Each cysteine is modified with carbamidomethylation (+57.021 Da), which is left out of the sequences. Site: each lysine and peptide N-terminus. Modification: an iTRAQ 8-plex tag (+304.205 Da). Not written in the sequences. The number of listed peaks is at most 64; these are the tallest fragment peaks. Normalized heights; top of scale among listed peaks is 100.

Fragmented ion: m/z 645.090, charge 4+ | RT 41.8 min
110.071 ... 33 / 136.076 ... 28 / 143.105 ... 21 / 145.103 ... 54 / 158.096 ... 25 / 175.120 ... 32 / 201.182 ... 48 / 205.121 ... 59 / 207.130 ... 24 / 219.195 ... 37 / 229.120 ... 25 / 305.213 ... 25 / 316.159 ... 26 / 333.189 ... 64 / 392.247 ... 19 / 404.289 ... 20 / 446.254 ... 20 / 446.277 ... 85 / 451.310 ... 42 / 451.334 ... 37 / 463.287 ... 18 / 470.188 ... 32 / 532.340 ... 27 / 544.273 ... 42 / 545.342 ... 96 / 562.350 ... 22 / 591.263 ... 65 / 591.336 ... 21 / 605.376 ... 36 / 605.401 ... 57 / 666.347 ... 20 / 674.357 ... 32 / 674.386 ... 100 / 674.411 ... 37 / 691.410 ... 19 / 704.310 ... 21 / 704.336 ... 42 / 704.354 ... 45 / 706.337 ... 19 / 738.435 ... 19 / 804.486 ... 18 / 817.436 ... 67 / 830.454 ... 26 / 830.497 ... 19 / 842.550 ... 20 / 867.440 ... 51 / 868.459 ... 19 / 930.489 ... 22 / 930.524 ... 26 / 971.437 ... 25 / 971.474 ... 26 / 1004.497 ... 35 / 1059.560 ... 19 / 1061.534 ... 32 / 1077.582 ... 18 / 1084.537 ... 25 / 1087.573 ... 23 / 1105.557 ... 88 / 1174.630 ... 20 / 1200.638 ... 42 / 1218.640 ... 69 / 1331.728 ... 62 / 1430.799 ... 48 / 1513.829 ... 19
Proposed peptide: SAQFEHTLLVTDTGVEVLTGR
Estimated probability: 0.99
Mods: only the fixed ones | Chemical formula: C106[13C]7H185N30[15N]O37 | Calculated mass: 2576.3753 Da | Cleavages seen: 14 of 20 | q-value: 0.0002
Marked peaks: y(1) +R (175.12), y(3) +TG (333.19), y(4) +L (446.28), y(5) +V (545.34), y(6) +E (674.39), b(1) +S (392.25), b(2) +A (463.29), b(3) +Q (591.34), b(5) +FE (867.44), b(6) +H (1004.50), b(7) +T (1105.56), b(8) +L (1218.64), b(9) +L (1331.73), b(10) +V (1430.80), y(3)-17 (316.16), b(7)-18^2+ (544.27), b(8)-18 (1200.64), b(11)-18 (1513.83), VE internal (229.12), H immonium (110.07), whole tag (305.21)

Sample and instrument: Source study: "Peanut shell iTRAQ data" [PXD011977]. This sample is of Arachis hypogaea origin. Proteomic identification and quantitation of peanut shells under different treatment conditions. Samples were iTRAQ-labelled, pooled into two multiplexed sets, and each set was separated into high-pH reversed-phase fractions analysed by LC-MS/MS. Recorded for this sample: run type: fraction series; material: shell; extract: high-pH reversed-phase peptide fraction; itraq channels: mixed treatment conditions. Protease: trypsin. Mass spectrometer: TripleTOF 5600.